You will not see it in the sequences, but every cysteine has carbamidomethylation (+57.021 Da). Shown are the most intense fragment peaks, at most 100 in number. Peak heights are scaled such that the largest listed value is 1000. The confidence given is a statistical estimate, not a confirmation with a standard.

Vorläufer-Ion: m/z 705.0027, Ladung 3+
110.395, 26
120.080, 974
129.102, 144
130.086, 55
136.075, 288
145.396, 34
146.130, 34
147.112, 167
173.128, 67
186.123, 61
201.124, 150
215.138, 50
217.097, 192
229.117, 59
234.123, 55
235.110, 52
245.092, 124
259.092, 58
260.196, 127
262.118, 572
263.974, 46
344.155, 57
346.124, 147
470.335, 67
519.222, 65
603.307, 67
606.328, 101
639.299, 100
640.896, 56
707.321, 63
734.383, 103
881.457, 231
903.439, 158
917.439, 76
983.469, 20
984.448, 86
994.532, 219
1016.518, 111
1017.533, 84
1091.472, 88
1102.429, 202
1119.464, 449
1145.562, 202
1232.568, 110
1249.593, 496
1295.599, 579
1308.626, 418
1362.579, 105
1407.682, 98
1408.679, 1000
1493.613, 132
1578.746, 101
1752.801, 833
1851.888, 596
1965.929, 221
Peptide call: FNVSEEVYEIFQNTMLK with a sodium ion in place of a proton (+21.982 Da) (unlocalised)
P(correct): 0.90
Source protein: Transketolase (tkt, P66962) | Taxon: Staphylococcus aureus | Observed mass: 2111.986 Da
Explained peaks:
- 147.112: y1
- 260.196: y2
- 606.328: y5
- 734.383: y6
- 881.457: y7
- 994.532: y8
- 1145.562: y9
- 1308.626: y10
- 1407.682: y11
- 1752.801: y14
- 1851.888: y15
- 1965.929: y16
- 983.469: y16²⁺
- 262.118: b2
- 1119.464: b9
- 1232.568: b10
- 129.102: y1-H2O
- 130.086: y1-NH3
- 917.439: y15-H2O²⁺
- 245.092: b2-NH3
- 344.155: b3-NH3
- 1102.429: b9-NH3
- 1362.579: b11-NH3
- 234.123: a2
- 1091.472: a9
- 201.124: int EV-CO
- 229.117: int EV
- 259.092: int EE
- 346.124: int SEE
- 120.080: imm(F)
- 136.075: imm(Y)

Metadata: The sample was sourced from Staphylococcus aureus. The study asks how Staphylococcus aureus maintains population fitness in stationary phase after growth with excess glucose, proposing that acetate-induced protein damage triggers ClpXP-dependent cell death by degrading antioxidant capacity. Proteomes of a clpP mutant and wild type were compared in stationary phase, with three biological replicates per group. The protease used was trypsin. For these measurements the instrument was Orbitrap Fusion Lumos.